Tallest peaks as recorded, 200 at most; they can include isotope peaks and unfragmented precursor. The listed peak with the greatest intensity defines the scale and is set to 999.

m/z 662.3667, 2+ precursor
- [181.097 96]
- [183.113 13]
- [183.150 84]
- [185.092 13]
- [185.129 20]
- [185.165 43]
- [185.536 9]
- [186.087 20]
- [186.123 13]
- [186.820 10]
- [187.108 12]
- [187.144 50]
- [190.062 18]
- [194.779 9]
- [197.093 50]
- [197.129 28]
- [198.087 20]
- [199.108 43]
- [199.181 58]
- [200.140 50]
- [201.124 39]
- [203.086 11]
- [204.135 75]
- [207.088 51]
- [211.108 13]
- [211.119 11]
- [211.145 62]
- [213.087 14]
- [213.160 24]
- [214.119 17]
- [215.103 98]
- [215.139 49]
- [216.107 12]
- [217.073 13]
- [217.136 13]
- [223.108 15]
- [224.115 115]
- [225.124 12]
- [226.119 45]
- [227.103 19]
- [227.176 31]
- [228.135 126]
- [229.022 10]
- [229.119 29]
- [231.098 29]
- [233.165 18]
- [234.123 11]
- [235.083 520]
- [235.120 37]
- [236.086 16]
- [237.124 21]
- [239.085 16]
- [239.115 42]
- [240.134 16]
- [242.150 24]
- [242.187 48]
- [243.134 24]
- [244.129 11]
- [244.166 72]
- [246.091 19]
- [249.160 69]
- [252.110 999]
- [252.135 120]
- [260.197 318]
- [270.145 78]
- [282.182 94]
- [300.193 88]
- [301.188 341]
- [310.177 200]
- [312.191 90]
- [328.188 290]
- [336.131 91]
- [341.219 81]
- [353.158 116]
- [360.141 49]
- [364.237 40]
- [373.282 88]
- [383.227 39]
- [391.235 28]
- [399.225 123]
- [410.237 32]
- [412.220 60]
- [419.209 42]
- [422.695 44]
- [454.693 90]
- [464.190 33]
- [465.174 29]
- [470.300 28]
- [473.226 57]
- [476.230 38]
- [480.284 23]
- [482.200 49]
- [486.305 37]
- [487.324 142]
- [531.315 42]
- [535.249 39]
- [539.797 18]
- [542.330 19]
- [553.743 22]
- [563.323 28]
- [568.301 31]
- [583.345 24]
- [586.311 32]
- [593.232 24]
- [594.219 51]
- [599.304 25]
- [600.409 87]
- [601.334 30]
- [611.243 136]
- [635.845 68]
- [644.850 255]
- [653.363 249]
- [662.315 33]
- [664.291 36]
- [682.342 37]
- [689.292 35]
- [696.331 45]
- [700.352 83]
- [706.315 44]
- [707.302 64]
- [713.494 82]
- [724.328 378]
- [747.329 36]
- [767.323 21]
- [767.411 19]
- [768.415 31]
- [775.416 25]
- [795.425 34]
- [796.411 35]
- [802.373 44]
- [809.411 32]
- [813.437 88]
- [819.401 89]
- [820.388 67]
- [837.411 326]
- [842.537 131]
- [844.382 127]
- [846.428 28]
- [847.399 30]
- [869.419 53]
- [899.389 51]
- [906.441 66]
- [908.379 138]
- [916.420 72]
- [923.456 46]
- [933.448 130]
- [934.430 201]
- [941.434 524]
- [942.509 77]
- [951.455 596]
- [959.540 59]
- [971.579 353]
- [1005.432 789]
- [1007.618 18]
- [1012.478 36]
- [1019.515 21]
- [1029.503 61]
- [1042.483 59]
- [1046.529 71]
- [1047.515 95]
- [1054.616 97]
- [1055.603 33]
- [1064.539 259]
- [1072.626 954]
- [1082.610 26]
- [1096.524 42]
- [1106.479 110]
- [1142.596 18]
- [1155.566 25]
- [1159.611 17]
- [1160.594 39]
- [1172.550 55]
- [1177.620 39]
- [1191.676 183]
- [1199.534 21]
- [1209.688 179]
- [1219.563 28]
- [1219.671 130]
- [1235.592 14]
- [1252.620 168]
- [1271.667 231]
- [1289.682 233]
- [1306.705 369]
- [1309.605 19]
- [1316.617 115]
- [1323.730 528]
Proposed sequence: NHTEELLNILK - high
PTMs: none | Elemental formula: C58H98N16O19 | Calculated monoisotopic mass: 1322.7194 Da | Precursor error: -0.4 ppm | Explained intensity: 52% | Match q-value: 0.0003 | Specificity: one end was not made by the enzyme | Order taken from the database: none
Assignments: 252.110 is b2 | 1072.626 is y9 | 951.455 is b8 | 1323.730 is parent | 235.083 is b2-17 | 724.328 is b6 | 971.579 is y8 | 837.411 is b7 | 260.197 is y2 | 1064.539 is b9 | 653.363 is parent-18^2 | 934.430 is b8-17 | 1191.676 is y10-18 | 1209.688 is y10 | 487.324 is y4 | 611.243 is b5 | 842.537 is y7 | 933.448 is b8-18 | 228.135 is internal LN | 353.158 is b3 | 224.115 is a2 | 1054.616 is y9-18 | 1047.515 is b9-17 | 336.131 is b3-17 | 819.401 is b7-18 | 373.282 is y3 | 600.409 is y5 | 713.494 is y6 | 341.219 is internal LLN | 1046.529 is b9-18 | 820.388 is b7-17 | 707.302 is b6-17 | 199.181 is internal LL-28 | 473.226 is internal TEEL | 594.219 is b5-17 | 200.140 is internal LN-28 | 482.200 is b4 | 360.141 is internal TEE | 215.139 is internal EL-28 | 242.187 is y2-18 | 923.456 is a8 | 696.331 is a6 | 706.315 is b6-18 | 419.209 is b7^2 | 239.115 is internal HT | 1160.594 is b10-17 | 1177.620 is b10 | 476.230 is b8^2 | 464.190 is b4-18 | 1055.603 is y9-17 | 809.411 is a7 | 227.176 is internal LL | 231.098 is internal TE | 465.174 is b4-17 | 470.300 is y4-17 | 593.232 is b5-18 | 243.134 is internal EL | 1159.611 is b10-18 | 236.086 is b2-17 M+1 | 213.087 is internal TE-18 | 225.124 is internal EL-18 | 211.119 is internal HT-28

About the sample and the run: Taxonomy: Saccharomyces cerevisiae. The study asks whether structural motifs in yeast nucleoporins drive co-translational assembly of nuclear pore subcomplexes. Quantitative mass spectrometry of StrepII-tagged Nsp1 pull-downs compared complex composition between Nup57 wild-type and Nup57 mutant strains (alpha-beta domain deletion and CCS1 chimeras with Nup82). Recorded for this sample: material: affinity pull-down eluate. The protein sample was treated with trypsin for digestion. Measured on Orbitrap Fusion Lumos. Processing: isotope clusters collapsed and converted to charge 1; other peaks left as measured.